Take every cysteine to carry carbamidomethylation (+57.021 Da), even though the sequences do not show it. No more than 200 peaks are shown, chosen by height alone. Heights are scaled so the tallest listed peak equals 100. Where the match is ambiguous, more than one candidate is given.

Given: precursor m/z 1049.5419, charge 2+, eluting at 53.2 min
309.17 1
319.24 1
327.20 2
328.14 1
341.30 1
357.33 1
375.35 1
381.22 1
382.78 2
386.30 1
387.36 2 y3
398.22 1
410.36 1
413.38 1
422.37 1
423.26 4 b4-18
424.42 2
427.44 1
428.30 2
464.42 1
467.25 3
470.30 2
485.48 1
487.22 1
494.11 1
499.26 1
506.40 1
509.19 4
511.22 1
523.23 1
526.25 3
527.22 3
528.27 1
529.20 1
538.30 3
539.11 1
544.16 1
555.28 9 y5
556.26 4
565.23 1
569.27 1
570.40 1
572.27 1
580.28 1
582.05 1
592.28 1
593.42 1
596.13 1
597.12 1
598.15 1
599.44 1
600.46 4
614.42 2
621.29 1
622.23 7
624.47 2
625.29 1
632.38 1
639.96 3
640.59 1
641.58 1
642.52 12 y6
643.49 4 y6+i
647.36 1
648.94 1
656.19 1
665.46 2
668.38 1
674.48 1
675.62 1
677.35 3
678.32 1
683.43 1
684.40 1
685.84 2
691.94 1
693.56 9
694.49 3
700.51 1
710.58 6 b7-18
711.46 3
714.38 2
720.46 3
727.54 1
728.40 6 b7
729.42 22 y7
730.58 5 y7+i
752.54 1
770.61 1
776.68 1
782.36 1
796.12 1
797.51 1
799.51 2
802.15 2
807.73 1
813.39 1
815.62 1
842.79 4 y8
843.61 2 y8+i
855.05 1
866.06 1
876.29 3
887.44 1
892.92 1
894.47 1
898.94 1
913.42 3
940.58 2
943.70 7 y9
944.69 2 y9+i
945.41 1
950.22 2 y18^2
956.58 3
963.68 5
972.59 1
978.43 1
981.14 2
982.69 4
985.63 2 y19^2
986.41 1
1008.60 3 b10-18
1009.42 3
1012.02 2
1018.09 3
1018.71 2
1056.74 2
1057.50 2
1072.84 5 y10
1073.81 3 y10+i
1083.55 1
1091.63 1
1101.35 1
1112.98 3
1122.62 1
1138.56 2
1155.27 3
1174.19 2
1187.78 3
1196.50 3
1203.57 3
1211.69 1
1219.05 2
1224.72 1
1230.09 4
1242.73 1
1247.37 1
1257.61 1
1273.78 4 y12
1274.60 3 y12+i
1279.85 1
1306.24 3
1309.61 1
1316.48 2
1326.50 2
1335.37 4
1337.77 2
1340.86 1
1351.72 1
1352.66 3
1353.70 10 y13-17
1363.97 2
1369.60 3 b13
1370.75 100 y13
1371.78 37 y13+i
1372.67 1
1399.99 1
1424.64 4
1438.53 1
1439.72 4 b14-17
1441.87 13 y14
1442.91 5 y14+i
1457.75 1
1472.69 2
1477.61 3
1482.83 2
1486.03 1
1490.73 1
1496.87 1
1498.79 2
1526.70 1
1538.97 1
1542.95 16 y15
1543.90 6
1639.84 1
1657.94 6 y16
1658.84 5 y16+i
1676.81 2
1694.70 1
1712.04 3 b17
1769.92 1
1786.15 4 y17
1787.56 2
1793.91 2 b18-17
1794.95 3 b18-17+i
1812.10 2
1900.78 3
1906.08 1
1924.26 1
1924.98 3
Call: QAIQDTAPSNETLSSPAVLR
Estimated probability: 99%
Chemical formula: C88H148N26O33 | Cleavages seen: 15 of 19 | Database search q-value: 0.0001 | Protein match: Cilia and flagella associated protein 57 (CFAP57, A0A8V0ZRE1)

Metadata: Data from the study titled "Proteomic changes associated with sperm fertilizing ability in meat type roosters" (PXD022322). Sample origin: Gallus gallus. Sample details: material: spermatozoa. The protein sample was treated with trypsin for digestion. Note that the instrument was LTQ Orbitrap Velos. Fragments were measured at unit resolution, so match them within 0.5 m/z.